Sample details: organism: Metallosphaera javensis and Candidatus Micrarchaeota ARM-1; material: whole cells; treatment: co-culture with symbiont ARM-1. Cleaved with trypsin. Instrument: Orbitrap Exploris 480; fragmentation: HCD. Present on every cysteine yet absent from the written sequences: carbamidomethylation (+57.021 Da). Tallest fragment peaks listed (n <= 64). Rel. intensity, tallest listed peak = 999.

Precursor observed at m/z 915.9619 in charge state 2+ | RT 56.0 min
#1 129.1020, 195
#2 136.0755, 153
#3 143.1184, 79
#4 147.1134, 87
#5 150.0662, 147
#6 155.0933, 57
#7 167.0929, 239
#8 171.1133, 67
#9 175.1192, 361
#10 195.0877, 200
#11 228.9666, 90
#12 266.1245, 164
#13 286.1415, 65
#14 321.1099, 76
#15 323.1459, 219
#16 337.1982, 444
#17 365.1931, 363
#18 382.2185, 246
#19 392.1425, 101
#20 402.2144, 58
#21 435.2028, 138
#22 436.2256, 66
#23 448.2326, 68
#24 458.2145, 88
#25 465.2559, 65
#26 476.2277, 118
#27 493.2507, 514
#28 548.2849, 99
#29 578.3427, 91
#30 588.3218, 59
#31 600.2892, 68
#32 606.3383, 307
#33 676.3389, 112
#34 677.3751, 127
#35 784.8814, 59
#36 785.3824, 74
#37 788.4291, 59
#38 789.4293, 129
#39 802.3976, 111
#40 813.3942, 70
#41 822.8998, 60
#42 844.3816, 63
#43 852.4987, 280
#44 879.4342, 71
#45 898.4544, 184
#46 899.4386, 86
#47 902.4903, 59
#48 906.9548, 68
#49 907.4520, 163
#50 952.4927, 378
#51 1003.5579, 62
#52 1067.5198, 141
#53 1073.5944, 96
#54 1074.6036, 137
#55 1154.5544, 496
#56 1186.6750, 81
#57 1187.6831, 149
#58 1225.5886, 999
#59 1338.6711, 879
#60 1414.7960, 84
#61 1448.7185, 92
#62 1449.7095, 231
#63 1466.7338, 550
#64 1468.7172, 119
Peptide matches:
* GLGHQIASDYLQIMER: 0.99
Molecular formula: C79H127N23O25S
Monoisotopic mass: 1829.9094 Da
Share of listed intensity explained: 72%
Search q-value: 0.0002
Ion assignments:
y1	175.1192
y3	435.2028
y4	548.2849
y5	676.3389
y6	789.4293
y7	952.4927
y8	1067.5198
y9	1154.5544
y10	1225.5886
y11	1338.6711
y12	1466.7338
y13++	802.3976
b2	171.1133
b4	365.1931
b5	493.2507
b6	606.3383
b7	677.3751
b9	879.4342
y12-H2O	1448.7185
y12-NH3	1449.7095
b5-NH3	476.2277
b6-H2O	588.3218
a2	143.1184
a4	337.1982
a5	465.2559
a6	578.3427
precursor-H2O++	906.9548
precursor-NH3++	907.4520
int GH-CO	167.0929
int GH	195.0877
int HQ	266.1245
int GHQ	323.1459
imm(Y)	136.0755